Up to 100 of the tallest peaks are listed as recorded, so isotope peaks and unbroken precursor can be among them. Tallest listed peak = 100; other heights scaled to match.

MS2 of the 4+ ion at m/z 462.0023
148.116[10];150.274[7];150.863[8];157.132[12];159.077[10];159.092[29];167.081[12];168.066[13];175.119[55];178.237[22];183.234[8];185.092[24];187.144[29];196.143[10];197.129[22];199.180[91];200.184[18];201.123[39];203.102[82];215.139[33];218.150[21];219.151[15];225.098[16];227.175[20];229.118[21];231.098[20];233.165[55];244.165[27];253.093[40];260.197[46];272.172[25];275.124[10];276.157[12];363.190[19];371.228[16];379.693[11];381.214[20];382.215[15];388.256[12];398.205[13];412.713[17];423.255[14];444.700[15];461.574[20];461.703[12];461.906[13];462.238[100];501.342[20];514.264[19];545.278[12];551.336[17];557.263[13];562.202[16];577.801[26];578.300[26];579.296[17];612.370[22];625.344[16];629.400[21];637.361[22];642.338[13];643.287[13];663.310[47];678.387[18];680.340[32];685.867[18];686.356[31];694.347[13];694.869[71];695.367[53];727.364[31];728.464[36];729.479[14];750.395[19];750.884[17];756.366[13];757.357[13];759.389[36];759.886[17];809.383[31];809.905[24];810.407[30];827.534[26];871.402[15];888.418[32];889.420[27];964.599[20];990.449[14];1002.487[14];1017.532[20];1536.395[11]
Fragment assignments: 199.180 a(2); 200.184 a(2) isotope; 227.175 b(2); 260.197 y(2); 371.228 y(3)-NH3; 388.256 y(3); 501.342 y(4); 551.336 y(9)²⁺; 612.370 y(5)-NH3; 629.400 y(5); 637.361 y(11)²⁺; 685.867 y(12)-H2O²⁺; 686.356 y(12)-NH3²⁺; 694.869 y(12)²⁺; 695.367 y(12)²⁺ isotope; 728.464 y(6); 750.395 y(13)-H2O²⁺; 750.884 y(13)-NH3²⁺; 759.389 y(13)²⁺; 759.886 y(13)²⁺ isotope; 809.905 y(14)²⁺; 810.407 y(14)²⁺ isotope; 827.534 y(7); 964.599 y(8)
Top hit: IITEN[+0.9840]GDHHVVQLQLK (0.98)
Modifications: deamidation on N5 | Elemental formula: C81H133N23O26 | Monoisotopic mass: 1843.9792 Da | Intensity explained: 32% | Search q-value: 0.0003 | Taxon: Mus musculus

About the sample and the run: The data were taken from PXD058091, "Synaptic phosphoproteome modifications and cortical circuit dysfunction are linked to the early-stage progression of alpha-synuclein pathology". Origin (species): Mus musculus. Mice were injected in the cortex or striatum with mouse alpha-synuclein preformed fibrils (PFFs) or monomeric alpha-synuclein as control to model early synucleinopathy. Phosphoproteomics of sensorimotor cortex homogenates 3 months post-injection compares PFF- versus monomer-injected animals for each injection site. The sample: strain: C57; material: sensorimotor cortex homogenate; treatment: alpha-synuclein preformed fibrils; time: 3 months post-injection; extract: phosphopeptide enrichment (PolyMAC). Digestion of the proteins employed trypsin. How were the spectra acquired? On Orbitrap Fusion Lumos, using HCD.